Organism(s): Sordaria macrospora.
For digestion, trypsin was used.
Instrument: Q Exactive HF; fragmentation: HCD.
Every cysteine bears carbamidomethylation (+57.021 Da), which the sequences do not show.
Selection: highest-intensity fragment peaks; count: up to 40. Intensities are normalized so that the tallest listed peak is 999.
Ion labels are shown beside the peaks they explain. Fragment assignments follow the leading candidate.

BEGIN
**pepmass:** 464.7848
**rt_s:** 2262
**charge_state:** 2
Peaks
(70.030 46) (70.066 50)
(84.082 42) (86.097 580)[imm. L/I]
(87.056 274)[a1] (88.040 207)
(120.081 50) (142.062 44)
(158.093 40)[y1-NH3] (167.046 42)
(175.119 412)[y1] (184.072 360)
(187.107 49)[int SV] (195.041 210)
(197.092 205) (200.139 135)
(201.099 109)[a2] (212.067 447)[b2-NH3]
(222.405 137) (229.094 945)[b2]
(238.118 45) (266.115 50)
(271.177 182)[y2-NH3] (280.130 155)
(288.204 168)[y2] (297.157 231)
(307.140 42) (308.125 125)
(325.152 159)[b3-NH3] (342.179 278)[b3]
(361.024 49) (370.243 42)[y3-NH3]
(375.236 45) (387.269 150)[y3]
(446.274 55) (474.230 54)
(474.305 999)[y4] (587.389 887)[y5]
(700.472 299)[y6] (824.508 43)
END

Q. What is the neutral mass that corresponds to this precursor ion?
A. 927.555 Da, calculated as (m/z − 1.00728) × 2.

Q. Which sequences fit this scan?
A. NNLLSVIR [near certain]

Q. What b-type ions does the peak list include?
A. b2 and b3.